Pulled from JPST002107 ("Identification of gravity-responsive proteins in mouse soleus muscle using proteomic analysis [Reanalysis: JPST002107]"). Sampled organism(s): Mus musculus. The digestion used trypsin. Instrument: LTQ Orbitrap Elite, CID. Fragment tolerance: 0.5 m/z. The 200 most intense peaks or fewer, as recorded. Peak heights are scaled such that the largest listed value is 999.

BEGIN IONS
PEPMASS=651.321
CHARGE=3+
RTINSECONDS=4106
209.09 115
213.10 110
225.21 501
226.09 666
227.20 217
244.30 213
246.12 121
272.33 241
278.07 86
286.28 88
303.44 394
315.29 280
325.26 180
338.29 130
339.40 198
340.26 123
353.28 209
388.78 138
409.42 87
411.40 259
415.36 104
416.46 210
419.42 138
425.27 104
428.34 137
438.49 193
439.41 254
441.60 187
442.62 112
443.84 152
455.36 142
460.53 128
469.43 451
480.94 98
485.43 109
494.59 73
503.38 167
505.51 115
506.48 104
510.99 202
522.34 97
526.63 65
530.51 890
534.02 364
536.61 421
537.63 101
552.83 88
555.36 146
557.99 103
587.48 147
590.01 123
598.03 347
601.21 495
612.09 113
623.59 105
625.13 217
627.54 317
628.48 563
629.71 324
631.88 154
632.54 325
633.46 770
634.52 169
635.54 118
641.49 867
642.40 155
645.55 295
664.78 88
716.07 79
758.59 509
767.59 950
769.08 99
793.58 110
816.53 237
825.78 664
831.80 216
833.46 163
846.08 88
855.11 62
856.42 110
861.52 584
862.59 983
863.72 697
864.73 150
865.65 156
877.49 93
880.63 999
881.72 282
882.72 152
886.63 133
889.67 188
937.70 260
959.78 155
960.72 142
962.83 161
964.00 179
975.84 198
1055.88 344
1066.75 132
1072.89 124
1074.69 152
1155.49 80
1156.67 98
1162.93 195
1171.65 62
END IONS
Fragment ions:
303.44  y2 +QR
416.46  y3 +L
530.51  y4 +N
645.55  y5 +D
758.59  y6 +I
886.63  y7 +Q
767.59  b7
880.63  b8 +L
937.70  b9 +G
469.43  b9++
1066.75  b10 +E
534.02  b10++
598.03  b11++ +Q
769.08  b14++ +IDN
825.78  b15++ +L
889.67  b16++ +Q
881.72  b8 13C
Shortlist:
- [Carbamidomethyl]-HADSVAELGEQIDNLQR - 50%
- HADSVAE[Carbamidomethyl]LGEQIDNLQR - 10%
- HAD[Carbamidomethyl]SVAELGEQIDNLQR - 5%
- H[Carbamidomethyl]ADSVAELGEQIDNLQR - 5%
- none of these - 30%
The doubt is over which residue is modified.
Measured neutral mass: 1950.941 Da